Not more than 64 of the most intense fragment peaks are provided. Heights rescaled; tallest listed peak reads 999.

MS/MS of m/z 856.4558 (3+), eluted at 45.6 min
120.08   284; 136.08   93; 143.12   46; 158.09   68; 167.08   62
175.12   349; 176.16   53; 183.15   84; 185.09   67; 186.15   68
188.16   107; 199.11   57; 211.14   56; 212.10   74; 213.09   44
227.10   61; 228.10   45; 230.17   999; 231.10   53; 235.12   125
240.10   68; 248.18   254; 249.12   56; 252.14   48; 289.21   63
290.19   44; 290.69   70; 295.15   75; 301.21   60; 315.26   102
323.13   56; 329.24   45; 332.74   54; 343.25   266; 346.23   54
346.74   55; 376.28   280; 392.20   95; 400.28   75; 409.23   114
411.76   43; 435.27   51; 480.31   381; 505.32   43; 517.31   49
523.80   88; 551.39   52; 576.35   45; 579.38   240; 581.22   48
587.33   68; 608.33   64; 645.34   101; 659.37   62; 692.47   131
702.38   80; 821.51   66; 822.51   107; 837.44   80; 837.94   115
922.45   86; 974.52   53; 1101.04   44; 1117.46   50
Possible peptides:
  (tmt)-IHVIEQTEFIDDQTFLPHR: 0.90
PTMs: a TMT 6/10/11-plex tag on the N-terminus | Chemical formula: C114[13C]4H180N29[15N]O34 | Monoisotopic mass: 2566.3383 Da | Error: +2.8 ppm | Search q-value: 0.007 | From protein: Rho GTPase-activating protein 5 (Arhgap5, A6HBI5) | Location: 90-108
Labelled peaks: y1 (175.12) | y3 (409.23) | b1 (343.25) | b2 (480.31) | b3 (579.38) | b3++ (290.19) | b4 (692.47) | b4++ (346.74) | b5 (821.51) | y1-NH3 (158.09) | y2-NH3 (295.15) | y3-NH3 (392.20) | a1 (315.26) | a3 (551.39) | imm(F) (120.08) | whole tag (230.17)

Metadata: Species: Rattus norvegicus. Sample details: material: whole brain. Peptides were produced with trypsin as the protease. Instrument: Orbitrap Fusion; fragmentation: HCD.